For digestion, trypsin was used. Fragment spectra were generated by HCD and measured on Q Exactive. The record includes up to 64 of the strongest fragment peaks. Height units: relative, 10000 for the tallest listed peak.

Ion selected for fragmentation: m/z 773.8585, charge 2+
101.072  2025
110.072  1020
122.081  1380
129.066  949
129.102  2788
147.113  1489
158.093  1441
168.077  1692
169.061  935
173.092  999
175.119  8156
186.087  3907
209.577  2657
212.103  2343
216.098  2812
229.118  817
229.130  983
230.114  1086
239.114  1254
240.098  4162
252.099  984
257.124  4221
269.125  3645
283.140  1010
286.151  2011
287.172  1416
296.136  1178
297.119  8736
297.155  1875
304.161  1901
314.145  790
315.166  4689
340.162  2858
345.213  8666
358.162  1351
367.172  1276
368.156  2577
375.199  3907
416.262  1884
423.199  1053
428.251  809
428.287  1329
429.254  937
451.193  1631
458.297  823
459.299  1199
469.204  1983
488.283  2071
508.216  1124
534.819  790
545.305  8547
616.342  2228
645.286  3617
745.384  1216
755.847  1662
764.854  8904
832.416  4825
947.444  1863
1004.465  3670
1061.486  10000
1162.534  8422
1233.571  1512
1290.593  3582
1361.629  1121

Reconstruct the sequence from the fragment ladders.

Precursor: m/z 773.8585; charge: 2+; neutral mass: 1545.702 Da.

y series, reading in from the C-terminus, initial value water plus a proton (19.018):
y1 175.119: +156.101 = R
y2 304.161: +129.042 = E
y3 375.199: +71.038 = A
y4 488.283: +113.084 = L/I
y5 616.342: +128.059 = Q
y6 745.384: +129.042 = E
y7 832.416: +87.032 = S
y8 947.444: +115.028 = D
y9 1004.465: +57.021 = G
y10 1061.486: +57.021 = G
y11 1162.534: +101.048 = T
y12 1233.571: +71.037 = A
y13 1290.593: +57.022 = G
y14 1361.629: +71.036 = A
Delta (MH+ - last y): 185.08 = possibly A + N, or G + Q

Reading from the N-terminal end, the b series starts at a proton (1.007):
b2 186.087: +185.080 = possibly A + N, or G + Q
b3 257.124: +71.037 = A
b4 314.145: +57.021 = G

These steps get as far as [185.080 Da]AGATGGDSEQLAER, leaving the gaps open. Mass does not tell L from I, so L stands for either.

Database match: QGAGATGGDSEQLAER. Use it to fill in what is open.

Gap 185.080 -> QG (185.080)
Peptide mass: 1545.702 Da (calculated).

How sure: 0.99
What each peak is: 101.072 is a1; 129.066 is internal GA; 158.093 is a2; 168.077 is b2-H2O; 169.061 is b2-NH3; 173.092 is internal AT; 175.119 is y1; 186.087 is b2; 212.103 is internal GAT-H2O; 216.098 is internal TGG; 229.130 is a3; 230.114 is internal GAT; 239.114 is b3-H2O; 240.098 is b3-NH3; 257.124 is b3; 286.151 is y2-H2O; 296.136 is b4-H2O; 297.119 is b4-NH3; 304.161 is y2; 314.145 is b4; 367.172 is b5-H2O; 368.156 is b5-NH3; 375.199 is y3; 469.204 is b6-NH3; 488.283 is y4; 616.342 is y5; 745.384 is y6; 764.854 is precursor-H2O++; 832.416 is y7; 947.444 is y8; 1004.465 is y9; 1061.486 is y10; 1162.534 is y11; 1233.571 is y12; 1290.593 is y13; 1361.629 is y14